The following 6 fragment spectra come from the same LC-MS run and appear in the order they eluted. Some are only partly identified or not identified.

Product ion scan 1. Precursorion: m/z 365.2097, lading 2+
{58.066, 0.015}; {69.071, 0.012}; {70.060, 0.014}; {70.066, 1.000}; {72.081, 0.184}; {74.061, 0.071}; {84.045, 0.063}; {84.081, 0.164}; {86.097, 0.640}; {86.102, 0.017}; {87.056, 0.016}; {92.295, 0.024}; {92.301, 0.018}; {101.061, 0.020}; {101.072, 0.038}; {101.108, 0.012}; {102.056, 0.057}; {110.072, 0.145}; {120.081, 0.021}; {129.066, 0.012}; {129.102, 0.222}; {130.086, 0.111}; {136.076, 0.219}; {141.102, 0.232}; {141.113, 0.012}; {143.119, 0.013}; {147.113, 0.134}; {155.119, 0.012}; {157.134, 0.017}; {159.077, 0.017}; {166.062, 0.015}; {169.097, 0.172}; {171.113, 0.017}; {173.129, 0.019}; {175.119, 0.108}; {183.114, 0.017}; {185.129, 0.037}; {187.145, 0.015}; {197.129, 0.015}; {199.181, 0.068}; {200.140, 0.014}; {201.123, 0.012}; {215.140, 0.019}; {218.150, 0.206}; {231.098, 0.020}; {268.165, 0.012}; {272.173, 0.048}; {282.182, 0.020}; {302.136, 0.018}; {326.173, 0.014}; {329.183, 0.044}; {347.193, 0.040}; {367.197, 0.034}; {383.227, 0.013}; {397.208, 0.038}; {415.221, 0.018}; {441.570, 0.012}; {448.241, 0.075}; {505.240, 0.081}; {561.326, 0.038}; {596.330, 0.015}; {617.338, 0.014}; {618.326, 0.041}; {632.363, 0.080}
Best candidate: PALTEAK
Probability: 0.99
Modifications: none
Fragment matches: y(1) +K (147.113), y(2) +A (218.150), y(3) +E (347.193), y(4) +T (448.241), y(5) +L (561.326), y(6) +A (632.363), b(2) +PA (169.097), b(3) +L (282.182), b(4) +T (383.227), y(1)-H2O (129.102), y(1)-NH3 (130.086), y(2)-H2O (200.140), y(2)-NH3 (201.123), y(3)-H2O (329.183), a(2) (141.102), int AL-CO (157.134), int AL (185.129), int LT-CO (187.145), int LT-H2O (197.129), int LT (215.140), int TE (231.098), int TEA (302.136), int ALTE (415.221), immonium P (70.066), immonium T (74.061), immonium E-H2O (84.045), immonium K-NH3 (84.081), immonium L/I (86.097), immonium K (101.108), immonium E (102.056)

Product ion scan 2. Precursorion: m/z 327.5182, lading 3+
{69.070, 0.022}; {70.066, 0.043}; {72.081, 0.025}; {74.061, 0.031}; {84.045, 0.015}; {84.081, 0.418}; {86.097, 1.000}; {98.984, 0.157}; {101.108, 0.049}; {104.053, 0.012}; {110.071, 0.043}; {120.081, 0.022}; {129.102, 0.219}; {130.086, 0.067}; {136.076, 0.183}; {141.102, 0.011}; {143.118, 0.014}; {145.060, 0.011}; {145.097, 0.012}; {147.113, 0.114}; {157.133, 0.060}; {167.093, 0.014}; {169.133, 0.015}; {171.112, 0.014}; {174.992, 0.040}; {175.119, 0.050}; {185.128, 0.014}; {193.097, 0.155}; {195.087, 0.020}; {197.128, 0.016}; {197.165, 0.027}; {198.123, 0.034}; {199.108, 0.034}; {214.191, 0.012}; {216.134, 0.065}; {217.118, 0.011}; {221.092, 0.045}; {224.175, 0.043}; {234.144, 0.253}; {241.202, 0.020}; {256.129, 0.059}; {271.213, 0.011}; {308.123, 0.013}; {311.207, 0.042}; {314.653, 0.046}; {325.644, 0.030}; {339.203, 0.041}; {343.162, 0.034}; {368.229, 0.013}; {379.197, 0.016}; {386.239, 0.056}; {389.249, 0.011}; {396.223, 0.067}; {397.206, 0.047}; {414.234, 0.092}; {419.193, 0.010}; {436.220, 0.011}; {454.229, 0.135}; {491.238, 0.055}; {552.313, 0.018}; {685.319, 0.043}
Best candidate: KIN[+0.9840]GLGYSK
Probability: 0.95
Modifications: deamidation on N3
Fragment matches: y(1) +K (147.113), y(1)^2 (74.061), y(2) +S (234.144), y(3) +Y (397.206), y(3)^2 (199.108), y(4) +G (454.229), b(4) (414.234), y(1)-H2O (129.102), y(1)-NH3 (130.086), y(2)-H2O (216.134), y(2)-NH3 (217.118), y(3)-H2O (379.197), y(4)-H2O (436.220), b(2)-H2O (224.175), b(3)-H2O (339.203), b(4)-H2O (396.223), a(1) (101.108), a(2) (214.191), a(4) (386.239), int GL-CO (143.118), int GL (171.112), int GY-CO (193.097), int GY (221.092), int GYS (308.123), int N[+0.9840]GLG (343.162), immonium K-NH3 (84.081), immonium L/I (86.097), immonium Y (136.076)

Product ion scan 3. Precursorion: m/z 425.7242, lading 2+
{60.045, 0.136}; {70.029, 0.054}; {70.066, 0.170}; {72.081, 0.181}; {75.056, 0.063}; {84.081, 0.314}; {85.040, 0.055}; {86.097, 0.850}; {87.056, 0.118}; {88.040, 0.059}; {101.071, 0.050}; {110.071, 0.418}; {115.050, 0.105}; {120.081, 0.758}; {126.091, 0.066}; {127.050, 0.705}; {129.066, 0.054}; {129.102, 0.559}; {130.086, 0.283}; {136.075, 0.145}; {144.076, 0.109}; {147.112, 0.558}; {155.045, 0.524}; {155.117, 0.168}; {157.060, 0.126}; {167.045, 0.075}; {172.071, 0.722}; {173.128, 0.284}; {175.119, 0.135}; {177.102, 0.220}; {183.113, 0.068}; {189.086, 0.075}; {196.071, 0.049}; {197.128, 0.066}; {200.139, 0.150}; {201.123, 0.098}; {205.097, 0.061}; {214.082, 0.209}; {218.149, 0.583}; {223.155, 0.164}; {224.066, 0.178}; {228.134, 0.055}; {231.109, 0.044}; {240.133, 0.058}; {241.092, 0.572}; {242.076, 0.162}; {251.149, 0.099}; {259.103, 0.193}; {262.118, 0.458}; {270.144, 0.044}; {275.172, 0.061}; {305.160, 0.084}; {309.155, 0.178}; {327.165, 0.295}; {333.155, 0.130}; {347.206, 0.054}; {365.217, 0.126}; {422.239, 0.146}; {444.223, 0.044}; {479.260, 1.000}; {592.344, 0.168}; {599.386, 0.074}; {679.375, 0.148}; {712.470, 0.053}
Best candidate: GNSLGGFAK
Probability: 0.99
Modifications: none
Fragment matches: y(1) +K (147.112), y(2) +A (218.149), y(3) +F (365.217), y(4) +G (422.239), y(5) +G (479.260), y(5)^2 (240.133), y(6) +L (592.344), y(7) +S (679.375), b(2) +GN (172.071), b(3) +S (259.103), y(1)-H2O (129.102), y(1)-NH3 (130.086), y(2)-H2O (200.139), y(2)-NH3 (201.123), y(3)-H2O (347.206), b(2)-NH3 (155.045), b(3)-H2O (241.092), b(3)-NH3 (242.076), a(2) (144.076), a(3) (231.109), int GG (115.050), int GF-CO (177.102), int GF (205.097), int LGG (228.134), int GGF (262.118), int GGFA (333.155), immonium S (60.045), immonium K-NH3 (84.081), immonium L/I (86.097), immonium N (87.056), immonium F (120.081)

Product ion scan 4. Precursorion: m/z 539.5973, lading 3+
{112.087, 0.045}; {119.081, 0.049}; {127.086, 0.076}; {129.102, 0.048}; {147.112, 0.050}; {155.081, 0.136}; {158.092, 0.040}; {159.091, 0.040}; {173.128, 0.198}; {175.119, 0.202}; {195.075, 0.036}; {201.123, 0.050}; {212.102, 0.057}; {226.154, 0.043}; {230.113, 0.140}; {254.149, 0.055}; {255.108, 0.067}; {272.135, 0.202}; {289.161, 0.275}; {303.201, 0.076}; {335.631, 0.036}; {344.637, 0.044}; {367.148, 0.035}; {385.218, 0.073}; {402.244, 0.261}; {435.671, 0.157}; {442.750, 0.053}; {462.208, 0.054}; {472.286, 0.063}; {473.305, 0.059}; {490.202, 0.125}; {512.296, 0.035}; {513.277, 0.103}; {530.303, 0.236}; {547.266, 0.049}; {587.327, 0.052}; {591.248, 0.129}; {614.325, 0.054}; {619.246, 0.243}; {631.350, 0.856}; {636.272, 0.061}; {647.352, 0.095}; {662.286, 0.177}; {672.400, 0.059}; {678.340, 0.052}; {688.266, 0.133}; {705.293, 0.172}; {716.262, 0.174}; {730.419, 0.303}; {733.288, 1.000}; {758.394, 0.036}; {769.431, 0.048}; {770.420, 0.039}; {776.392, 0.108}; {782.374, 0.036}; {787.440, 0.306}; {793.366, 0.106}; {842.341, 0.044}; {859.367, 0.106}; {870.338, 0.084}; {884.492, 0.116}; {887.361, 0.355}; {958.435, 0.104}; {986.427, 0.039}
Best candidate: RDW[+31.9898]ENPGVTQLNR
Probability: 0.90
Modifications: dioxidation on W3
Fragment matches: y(1) +R (175.119), y(2) +N (289.161), y(3) +L (402.244), y(4) +Q (530.303), y(5) +T (631.350), y(6) +V (730.419), y(7) +G (787.440), y(8) +P (884.492), y(8)^2 (442.750), b(2) +RD (272.135), b(3) +W[+31.9898] (490.202), b(4) +E (619.246), b(5) +N (733.288), b(5)^2 (367.148), b(7) +PG (887.361), b(8) +V (986.427), y(1)-NH3 (158.092), y(3)-NH3 (385.218), y(4)-H2O (512.296), y(4)-NH3 (513.277), y(5)-NH3 (614.325), y(7)-H2O (769.431), y(7)-NH3 (770.420), b(2)-NH3 (255.108), b(5)-NH3 (716.262), b(7)-NH3 (870.338), b(7)-NH3^2 (435.671), a(3) (462.208), a(4) (591.248), a(5) (705.293), a(7) (859.367), a(8) (958.435), int PG-CO (127.086), int PG (155.081), int VT-CO (173.128), int VT (201.123), int NP (212.102), int TQ (230.113), int PGV (254.149), immonium R-NH3 (112.087), immonium W (159.091)

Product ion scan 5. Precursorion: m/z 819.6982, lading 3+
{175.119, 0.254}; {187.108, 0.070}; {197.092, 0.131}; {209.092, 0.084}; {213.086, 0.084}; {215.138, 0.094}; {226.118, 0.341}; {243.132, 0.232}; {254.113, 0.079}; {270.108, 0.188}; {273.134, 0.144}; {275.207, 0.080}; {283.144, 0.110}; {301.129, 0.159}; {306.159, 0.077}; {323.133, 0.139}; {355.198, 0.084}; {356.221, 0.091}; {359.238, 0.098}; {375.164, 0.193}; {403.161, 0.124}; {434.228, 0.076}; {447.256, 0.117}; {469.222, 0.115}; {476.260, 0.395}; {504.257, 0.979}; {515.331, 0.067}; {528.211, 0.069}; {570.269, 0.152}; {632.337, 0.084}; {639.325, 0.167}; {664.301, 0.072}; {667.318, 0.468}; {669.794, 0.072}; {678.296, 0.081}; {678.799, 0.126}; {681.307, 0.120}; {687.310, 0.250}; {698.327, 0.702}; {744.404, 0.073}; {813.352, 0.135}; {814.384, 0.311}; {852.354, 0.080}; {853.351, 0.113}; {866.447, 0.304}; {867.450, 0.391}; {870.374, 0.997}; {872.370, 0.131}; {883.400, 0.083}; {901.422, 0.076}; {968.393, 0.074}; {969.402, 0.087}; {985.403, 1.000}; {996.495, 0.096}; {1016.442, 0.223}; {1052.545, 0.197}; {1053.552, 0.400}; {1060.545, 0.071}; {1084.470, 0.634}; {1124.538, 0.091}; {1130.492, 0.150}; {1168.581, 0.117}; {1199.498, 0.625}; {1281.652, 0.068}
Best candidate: VD[-18.0106]GLHYFSDNKDVDGDQTYMR
Probability: 0.90
Modifications: dehydration on D2
Fragment matches: y(1) +R (175.119), y(2) +M (306.159), y(3) +Y (469.222), y(4) +T (570.269), y(5) +Q (698.327), y(6) +D (813.352), y(7) +G (870.374), y(8) +D (985.403), y(9) +V (1084.470), y(10) +D (1199.498), y(11)^2 +K (664.301), b(2) +VD[-18.0106] (197.092), b(3) +G (254.113), b(5) +LH (504.257), b(6) +Y (667.318), b(7) +F (814.384), b(8) +S (901.422), b(9) +D (1016.442), b(10) +N (1130.492), b(12)^2 +KD (687.310), y(5)-NH3 (681.307), y(7)-NH3 (853.351), b(8)-H2O (883.400), b(12)-H2O^2 (678.296), b(12)-NH3^2 (678.799), a(3) (226.118), a(5) (476.260), a(6) (639.325), int HY-CO (273.134), int HY (301.129)

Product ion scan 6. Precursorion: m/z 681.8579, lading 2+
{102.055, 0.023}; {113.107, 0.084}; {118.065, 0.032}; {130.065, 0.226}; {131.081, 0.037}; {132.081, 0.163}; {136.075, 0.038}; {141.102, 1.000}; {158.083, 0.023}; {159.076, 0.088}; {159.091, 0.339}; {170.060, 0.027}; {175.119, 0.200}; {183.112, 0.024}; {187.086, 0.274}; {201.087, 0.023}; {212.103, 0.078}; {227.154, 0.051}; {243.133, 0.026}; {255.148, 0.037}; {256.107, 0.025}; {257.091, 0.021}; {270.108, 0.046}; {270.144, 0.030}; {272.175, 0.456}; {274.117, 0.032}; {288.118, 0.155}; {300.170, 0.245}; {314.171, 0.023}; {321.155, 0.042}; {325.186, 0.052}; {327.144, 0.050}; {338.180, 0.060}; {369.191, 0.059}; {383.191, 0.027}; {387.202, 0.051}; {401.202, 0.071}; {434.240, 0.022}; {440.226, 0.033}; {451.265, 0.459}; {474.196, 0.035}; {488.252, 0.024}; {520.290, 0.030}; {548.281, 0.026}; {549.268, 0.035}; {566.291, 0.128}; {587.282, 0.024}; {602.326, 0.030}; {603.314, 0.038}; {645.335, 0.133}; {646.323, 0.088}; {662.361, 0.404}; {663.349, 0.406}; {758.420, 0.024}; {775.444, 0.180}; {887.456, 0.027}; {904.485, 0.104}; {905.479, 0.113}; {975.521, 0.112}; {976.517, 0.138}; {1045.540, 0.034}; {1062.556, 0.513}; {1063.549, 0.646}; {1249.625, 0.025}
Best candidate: LWSAEIPN[+0.9840]IYR
Probability: 0.50
Could also be: LWSAEIPN[+0.9840]LYR - 0.50
These differ only by I and L, which have the same mass.
Fragment matches (top candidate): y(1) +R (175.119), y(2) +Y (338.180), y(3) +I (451.265), y(4) +N[+0.9840] (566.291), y(5) +P (663.349), y(7) +EI (905.479), y(8) +A (976.517), y(9) +S (1063.549), y(10) +W (1249.625), b(2) +LW (300.170), b(3) +S (387.202), b(5) +AE (587.282), y(2)-NH3 (321.155), y(3)-NH3 (434.240), y(4)-H2O (548.281), y(4)-NH3 (549.268), y(5)-NH3 (646.323), y(7)-H2O (887.456), y(9)-H2O (1045.540), b(3)-H2O (369.191), b(4)-H2O (440.226), a(2) (272.175), int SA-CO (131.081), int SA (159.076), int AE (201.087), int EI (243.133), int WS-H2O (256.107), int SAE-H2O (270.108), int WS (274.117), int SAE (288.118), int AEI (314.171), int SAEI (401.202), int WSAE (474.196), immonium E (102.055), immonium Y (136.075), immonium W (159.091)

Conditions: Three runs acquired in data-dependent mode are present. Digest: trypsin. Fragmentation method: HCD.